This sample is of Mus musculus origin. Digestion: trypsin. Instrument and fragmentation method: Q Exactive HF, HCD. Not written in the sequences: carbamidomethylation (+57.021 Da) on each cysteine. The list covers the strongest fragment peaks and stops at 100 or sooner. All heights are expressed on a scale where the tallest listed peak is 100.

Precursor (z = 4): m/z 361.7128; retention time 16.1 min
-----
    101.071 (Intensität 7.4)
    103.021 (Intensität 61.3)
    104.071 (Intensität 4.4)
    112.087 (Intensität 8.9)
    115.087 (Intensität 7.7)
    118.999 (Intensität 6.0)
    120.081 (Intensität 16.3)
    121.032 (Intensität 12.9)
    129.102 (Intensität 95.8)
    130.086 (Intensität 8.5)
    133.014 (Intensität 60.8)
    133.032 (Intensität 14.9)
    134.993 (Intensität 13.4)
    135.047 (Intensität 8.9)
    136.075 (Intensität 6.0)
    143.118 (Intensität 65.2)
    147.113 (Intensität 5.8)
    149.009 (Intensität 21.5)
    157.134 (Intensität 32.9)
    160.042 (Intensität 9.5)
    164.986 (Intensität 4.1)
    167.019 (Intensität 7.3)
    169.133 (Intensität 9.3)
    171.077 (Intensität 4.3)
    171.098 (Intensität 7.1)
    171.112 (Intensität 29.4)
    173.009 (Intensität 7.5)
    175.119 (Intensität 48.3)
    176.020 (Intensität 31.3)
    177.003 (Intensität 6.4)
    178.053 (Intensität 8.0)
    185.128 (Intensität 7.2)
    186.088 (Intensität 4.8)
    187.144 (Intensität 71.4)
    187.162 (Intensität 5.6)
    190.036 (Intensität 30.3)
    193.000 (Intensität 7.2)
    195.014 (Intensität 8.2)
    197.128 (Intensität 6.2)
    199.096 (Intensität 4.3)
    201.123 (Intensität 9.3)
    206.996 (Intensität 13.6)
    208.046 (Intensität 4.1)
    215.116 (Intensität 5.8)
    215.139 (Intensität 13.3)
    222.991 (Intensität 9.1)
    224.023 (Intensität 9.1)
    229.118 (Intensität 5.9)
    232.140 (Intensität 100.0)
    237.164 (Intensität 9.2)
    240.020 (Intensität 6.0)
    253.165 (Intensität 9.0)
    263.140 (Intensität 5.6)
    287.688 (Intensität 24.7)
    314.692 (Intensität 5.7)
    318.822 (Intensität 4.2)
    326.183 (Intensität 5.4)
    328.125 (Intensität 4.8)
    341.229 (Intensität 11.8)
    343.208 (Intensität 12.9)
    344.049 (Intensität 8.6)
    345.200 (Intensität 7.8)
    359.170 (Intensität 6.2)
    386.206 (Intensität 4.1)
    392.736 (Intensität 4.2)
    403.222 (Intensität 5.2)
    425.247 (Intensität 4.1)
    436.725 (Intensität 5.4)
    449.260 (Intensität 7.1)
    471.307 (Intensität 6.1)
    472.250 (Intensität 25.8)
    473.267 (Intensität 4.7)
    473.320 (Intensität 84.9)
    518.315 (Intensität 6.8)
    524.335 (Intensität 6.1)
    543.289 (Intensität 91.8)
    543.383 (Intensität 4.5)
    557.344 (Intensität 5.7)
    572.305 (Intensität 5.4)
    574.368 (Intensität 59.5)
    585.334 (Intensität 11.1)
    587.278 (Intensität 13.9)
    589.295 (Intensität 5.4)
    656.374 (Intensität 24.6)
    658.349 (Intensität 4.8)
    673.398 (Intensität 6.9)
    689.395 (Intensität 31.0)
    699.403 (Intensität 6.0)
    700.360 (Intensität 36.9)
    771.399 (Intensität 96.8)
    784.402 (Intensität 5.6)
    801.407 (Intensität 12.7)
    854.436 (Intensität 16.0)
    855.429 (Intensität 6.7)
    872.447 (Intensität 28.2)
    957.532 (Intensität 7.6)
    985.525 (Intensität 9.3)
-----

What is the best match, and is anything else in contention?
{"VALRSDLDTLKGR": 0.99}

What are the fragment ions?
imm. R-NH3 112.087
a(2) 143.118
b(2) 171.112
y(1) 175.119
y(2)-NH3 215.116
y(2) 232.140
y(4)++ 237.164
y(5)++ 287.688
internal ALR 341.229
y(3)-NH3 343.208
y(6)++ 345.200
internal RSD 359.170
y(7)-H2O++ 392.736
y(11)+++ 425.247
internal LRSD 472.250
y(4) 473.320
y(5)-NH3 557.344
y(10)-NH3++ 572.305
y(5) 574.368
y(6) 689.395

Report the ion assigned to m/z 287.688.
m/z: 287.688 | Ion: y(5)++ | Description: the last 5 residues (TLKGR), charge 2+